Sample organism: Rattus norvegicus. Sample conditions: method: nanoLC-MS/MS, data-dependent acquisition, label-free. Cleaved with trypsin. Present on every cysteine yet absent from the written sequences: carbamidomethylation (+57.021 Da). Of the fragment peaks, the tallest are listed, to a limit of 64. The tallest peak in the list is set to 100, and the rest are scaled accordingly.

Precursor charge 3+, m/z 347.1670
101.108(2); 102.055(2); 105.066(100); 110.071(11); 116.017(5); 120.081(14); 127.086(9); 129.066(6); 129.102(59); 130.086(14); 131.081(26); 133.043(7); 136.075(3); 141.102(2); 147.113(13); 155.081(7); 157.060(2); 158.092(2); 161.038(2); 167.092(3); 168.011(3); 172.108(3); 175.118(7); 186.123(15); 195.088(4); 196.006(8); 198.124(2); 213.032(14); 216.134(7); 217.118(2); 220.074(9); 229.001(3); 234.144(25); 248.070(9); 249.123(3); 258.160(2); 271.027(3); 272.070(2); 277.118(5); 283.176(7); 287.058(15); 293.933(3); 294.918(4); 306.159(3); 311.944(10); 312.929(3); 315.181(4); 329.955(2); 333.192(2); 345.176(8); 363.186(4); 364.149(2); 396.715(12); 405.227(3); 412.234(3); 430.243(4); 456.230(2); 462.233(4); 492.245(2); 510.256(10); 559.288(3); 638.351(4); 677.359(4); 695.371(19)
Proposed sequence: SCPGKFESK (confidence 0.99)
Elemental formula: C44H70N12O15S
Theoretical neutral mass: 1038.4804 Da
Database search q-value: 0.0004
From protein: Histidine-rich glycoprotein (Hrgl1, A6JS41)
Species: Rattus norvegicus
Observed mass: 1038.479 Da
Assigned peaks:
- 147.11: y1
- 234.14: y2
- 363.19: y3
- 510.26: y4
- 638.35: y5
- 695.37: y6
- 396.72: y7++
- 248.07: b2
- 129.10: y1-H2O
- 130.09: y1-NH3
- 216.13: y2-H2O
- 217.12: y2-NH3
- 345.18: y3-H2O
- 492.25: y4-H2O
- 677.36: y6-H2O
- 220.07: a2
- 283.18: int(PGK)
- 333.19: int(GKF)
- 364.15: int(FES)
- 430.24: int(PGKF)
- 462.23: int(GKFE)
- 559.29: int(PGKFE)
- 101.11: immonium K
- 102.06: immonium E
- 120.08: immonium F
- 133.04: immonium C(cam)